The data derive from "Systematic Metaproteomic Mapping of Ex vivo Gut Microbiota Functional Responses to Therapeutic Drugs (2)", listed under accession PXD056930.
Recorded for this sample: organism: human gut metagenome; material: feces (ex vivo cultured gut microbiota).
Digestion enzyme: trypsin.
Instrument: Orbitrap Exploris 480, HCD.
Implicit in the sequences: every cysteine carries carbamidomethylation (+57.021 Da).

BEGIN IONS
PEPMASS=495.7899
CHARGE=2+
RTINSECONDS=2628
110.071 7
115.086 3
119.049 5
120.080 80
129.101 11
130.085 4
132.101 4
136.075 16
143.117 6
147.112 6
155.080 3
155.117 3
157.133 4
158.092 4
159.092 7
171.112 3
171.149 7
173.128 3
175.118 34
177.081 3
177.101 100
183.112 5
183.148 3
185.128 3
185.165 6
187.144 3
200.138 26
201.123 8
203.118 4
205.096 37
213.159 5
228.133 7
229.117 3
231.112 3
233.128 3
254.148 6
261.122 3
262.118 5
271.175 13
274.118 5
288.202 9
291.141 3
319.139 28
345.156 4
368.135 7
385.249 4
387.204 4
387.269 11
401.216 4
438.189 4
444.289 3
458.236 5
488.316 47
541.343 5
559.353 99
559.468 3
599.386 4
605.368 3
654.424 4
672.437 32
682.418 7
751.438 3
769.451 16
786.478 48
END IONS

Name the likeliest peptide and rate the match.
#1 GFNLATVLR	99%

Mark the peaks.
{"F immonium": 120.080, "internal LA-CO": 157.133, "y1-NH3": 158.092, "internal TV-CO": 173.128, "y1": 175.118, "a2": 177.101, "internal TV-H2O": 183.112, "internal LA": 185.128, "internal VL-CO": 185.165, "internal NL-CO": 200.138, "internal TV": 201.123, "b2": 205.096, "internal VL": 213.159, "internal NL": 228.133, "internal FN": 262.118, "y2-NH3": 271.175, "y2": 288.202, "a3": 291.141, "b3": 319.139, "y3": 387.269, "y4": 488.316, "y5-H2O": 541.343, "y5": 559.353, "y6-H2O": 654.424, "y6": 672.437, "y7-NH3": 769.451, "y7": 786.478}

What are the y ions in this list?
y1, y2, y3, y4, y5, y6 and y7.

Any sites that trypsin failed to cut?
Count: 0.